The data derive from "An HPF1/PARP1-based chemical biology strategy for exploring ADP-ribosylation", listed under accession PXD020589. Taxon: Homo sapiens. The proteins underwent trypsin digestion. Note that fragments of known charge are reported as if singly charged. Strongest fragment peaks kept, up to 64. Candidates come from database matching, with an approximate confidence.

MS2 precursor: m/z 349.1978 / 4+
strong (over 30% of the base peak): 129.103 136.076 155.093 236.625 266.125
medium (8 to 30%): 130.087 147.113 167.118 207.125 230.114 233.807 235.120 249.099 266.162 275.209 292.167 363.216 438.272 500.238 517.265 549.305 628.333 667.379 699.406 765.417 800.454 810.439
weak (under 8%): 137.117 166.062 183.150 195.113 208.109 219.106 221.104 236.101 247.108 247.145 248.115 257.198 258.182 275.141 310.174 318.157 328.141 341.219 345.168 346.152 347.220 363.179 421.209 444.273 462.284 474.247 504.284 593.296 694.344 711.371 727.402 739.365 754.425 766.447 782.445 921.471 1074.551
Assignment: HQPHKVTQYKK (firm)
Calculated mass: 1392.7626 Da | Explained intensity: 56% | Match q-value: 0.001 | Neutral mass: 1392.762 Da | Residues whose order the peaks leave open: H1-Q2, T7-Q8
Peak assignments: y1-H2O = 129.103 | y1-NH3 = 130.087 | imm Y = 136.076 | y1 = 147.113 | b2-H2O = 248.115 | b2-NH3 = 249.099 | y2-H2O = 257.198 | y2-NH3 = 258.182 | b2 = 266.125 | y2 = 275.209 | b3-H2O = 345.168 | b3-NH3 = 346.152 | b3 = 363.179 | internal-PHK = 363.216 | y3 = 438.272 | internal-PHKV = 462.284 | b4 = 500.238 | y4-NH3 = 549.305 | b5 = 628.333 | y5 = 667.379 | a6 = 699.406 | b6 = 727.402 | y6 = 766.447 | b7-H2O = 810.439